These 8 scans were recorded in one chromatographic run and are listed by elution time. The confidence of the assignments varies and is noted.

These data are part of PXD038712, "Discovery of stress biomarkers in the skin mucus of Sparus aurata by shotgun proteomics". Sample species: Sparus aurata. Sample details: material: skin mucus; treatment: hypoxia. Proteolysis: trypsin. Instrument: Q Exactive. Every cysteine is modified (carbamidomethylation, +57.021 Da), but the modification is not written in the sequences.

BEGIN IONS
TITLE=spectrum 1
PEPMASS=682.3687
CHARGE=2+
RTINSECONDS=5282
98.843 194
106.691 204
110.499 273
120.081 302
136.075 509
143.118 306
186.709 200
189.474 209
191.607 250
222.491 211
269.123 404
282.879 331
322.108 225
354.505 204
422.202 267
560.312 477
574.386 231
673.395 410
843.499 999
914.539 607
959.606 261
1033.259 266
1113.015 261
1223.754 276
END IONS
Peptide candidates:
1) ATNYAGILSQGLR, probability 0.90
Theoretical neutral mass: 1362.7256 Da | Observed mass: 1362.723 Da | Order not shown by the fragments: A1-Y4, G6-I7, S9-R13
Fragment assignments: y5 560.312 | y6 673.395 | y8 843.499 | y9 914.539 | b3-H2O 269.123 | imm(Y) 136.075

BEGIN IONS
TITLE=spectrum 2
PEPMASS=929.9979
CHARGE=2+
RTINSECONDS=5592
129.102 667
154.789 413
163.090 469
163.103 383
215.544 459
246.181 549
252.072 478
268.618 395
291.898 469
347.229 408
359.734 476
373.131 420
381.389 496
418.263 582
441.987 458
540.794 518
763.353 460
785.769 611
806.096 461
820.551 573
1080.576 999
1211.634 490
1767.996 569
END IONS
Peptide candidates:
1) LNRLPSAGVGDMVMATVK, probability 0.90
Theoretical neutral mass: 1857.9805 Da | Observed mass: 1857.981 Da | Order not shown by the fragments: L1-D11, V13-M14, V17-K18
Fragment assignments: y2 246.181 | y3 347.229 | y4 418.263 | b11 1080.576 | b11^2+ 540.794 | b12 1211.634 | y1-H2O 129.102

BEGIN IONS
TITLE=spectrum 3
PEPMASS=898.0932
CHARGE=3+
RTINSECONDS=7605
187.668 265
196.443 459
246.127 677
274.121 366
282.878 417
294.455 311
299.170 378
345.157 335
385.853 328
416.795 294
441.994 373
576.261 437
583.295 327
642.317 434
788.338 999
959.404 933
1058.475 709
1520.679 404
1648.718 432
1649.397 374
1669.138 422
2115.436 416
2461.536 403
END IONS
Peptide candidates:
1) CIAPVTMSDVVLGQYVGNPDGEGDAK, probability 0.90
Theoretical neutral mass: 2691.2520 Da | Observed mass: 2691.258 Da | Order not shown by the fragments: C1-I2, P4-T6, M7-Y15, G17-N18, P19-D20, G21-K26
Fragment assignments: y6 576.261 | y8 788.338 | y10 959.404 | y11 1058.475 | b2 274.121 | b3 345.157 | b6 642.317 | a2 246.127 | int(LGQ) 299.170

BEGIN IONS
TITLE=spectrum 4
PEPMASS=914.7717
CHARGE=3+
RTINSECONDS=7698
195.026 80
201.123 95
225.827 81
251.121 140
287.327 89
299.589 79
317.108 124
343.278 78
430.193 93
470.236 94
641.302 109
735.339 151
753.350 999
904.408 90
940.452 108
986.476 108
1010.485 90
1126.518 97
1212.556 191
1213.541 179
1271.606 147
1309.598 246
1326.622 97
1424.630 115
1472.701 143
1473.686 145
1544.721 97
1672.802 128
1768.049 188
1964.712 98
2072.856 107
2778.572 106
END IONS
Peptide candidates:
1) LSNDPGWSNVTVFLSDASVPGEGEHK, probability 0.90
Theoretical neutral mass: 2741.2933 Da | Observed mass: 2741.293 Da | Order not shown by the fragments: L1-S2, N3-D4, P5-V10, T11-V12, F13-L14, S15-D16, A17-V19, P20-E22, G23-K26
Fragment assignments: y4 470.236 | y7 753.350 | y10 1010.485 | y12 1212.556 | y14 1472.701 | y16 1672.802 | y24^2+ 1271.606 | b2 201.123 | b4 430.193 | y7-H2O 735.339 | int(SND) 317.108 | int(PGWSNV) 641.302

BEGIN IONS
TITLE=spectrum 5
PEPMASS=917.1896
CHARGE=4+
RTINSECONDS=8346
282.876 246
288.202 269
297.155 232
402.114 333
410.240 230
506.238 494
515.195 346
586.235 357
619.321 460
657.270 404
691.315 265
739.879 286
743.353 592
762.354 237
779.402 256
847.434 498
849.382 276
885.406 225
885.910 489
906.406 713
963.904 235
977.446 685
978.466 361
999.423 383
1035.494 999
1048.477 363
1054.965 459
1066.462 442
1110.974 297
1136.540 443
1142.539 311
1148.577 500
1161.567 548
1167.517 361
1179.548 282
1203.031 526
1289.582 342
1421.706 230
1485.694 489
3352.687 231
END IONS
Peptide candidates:
1) AIVDCGFEHPSEVQHECIPQAILGMDILCQAK, probability 0.90
Theoretical neutral mass: 3664.7146 Da | Observed mass: 3664.729 Da | Order not shown by the fragments: A1-I18, P19-Q20, D26-I27, C29-K32
Fragment assignments: y4 506.238 | y5 619.321 | y7 847.434 | y8 978.466 | y9 1035.494 | y10 1148.577 | y14^2+ 779.402 | b18^2+ 1054.965 | b20^2+ 1167.517 | b21^2+ 1203.031 | int(PQA) 297.155 | int(IPQA) 410.240

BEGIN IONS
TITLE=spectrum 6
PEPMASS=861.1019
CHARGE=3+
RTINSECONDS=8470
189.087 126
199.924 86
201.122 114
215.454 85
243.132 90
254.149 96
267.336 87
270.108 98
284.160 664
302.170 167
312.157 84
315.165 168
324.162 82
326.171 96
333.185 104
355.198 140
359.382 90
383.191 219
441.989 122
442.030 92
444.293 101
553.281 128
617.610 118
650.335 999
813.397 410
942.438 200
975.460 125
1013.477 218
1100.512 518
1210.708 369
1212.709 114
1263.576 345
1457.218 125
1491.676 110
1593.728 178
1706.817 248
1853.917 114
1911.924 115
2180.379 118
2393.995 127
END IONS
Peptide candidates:
1) STLINSLFLTDLYSAEYPGPSHR, probability 0.90
Theoretical neutral mass: 2580.2860 Da | Observed mass: 2580.284 Da | Order not shown by the fragments: S1-T2, I4-T10, D11-L12, G19-R23
Fragment assignments: y5 553.281 | y6 650.335 | y7 813.397 | y8 942.438 | y9 1013.477 | y10 1100.512 | y11 1263.576 | y13 1491.676 | b2 189.087 | b3 302.170 | b3-H2O 284.160 | int(SL) 201.122 | int(INS) 315.165

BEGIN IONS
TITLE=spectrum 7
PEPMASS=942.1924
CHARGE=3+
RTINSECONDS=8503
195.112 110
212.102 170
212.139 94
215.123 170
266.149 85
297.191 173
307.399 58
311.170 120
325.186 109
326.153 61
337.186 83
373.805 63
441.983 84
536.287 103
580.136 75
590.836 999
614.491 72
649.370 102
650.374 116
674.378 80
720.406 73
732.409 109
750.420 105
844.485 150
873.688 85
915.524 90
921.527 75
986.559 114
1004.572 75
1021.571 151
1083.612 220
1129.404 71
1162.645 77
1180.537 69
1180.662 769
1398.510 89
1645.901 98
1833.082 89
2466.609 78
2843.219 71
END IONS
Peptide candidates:
1) AVTPPMPLLTPTTPGGLPPAAAVAAAAATAK, probability 0.60
2) other, probability 0.40
Observed mass: 2823.555 Da
Fragment assignments: y8 674.378 | y10 844.485 | y11 915.524 | y12 986.559 | y13 1083.612 | y14 1180.662 | y14^2+ 590.836 | b10 1021.571 | y14-H2O 1162.645 | int(PP) 195.112 | int(PGG) 212.102 | int(PPA) 266.149 | int(PAAA) 311.170 | int(PGGL) 325.186 | int(PPM) 326.153 | int(PPAA) 337.186 | int(PPMPL) 536.287 | int(PPMPLL) 649.370

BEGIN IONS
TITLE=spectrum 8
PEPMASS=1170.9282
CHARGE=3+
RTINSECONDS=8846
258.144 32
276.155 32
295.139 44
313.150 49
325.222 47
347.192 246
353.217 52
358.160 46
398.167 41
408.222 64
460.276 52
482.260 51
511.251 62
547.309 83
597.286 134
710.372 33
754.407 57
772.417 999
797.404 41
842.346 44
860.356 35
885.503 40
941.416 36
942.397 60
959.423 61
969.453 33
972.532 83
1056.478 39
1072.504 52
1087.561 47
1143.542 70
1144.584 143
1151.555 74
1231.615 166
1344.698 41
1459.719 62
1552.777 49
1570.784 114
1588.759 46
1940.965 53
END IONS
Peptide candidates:
1) EATNLCNGVLASLNLPAALEDLSGDSIPQSIAEK, probability 0.99
Theoretical neutral mass: 3509.7559 Da | Observed mass: 3509.763 Da | Order not shown by the fragments: E1-G8, S12-L15, P16-L19, P28-Q29, E33-K34
Fragment assignments: y2 276.155 | y3 347.192 | y4 460.276 | y5 547.309 | y7 772.417 | y8 885.503 | y9 972.532 | y10 1087.561 | y11 1144.584 | y12 1231.615 | y13 1344.698 | y14 1459.719 | y15 1588.759 | y19 1940.965 | b8 860.356 | b9 959.423 | b10 1072.504 | b11 1143.542 | b15 1570.784 | y2-H2O 258.144 | y7-H2O 754.407 | b4-H2O 398.167 | b5-H2O 511.251 | b8-H2O 842.346 | b9-H2O 941.416 | b9-NH3 942.397 | b15-H2O 1552.777 | int(PQS-H2O) 295.139 | int(PQS) 313.150 | int(LPAA) 353.217 | int(LED) 358.160 | int(PAALE) 482.260 | int(PAALED) 597.286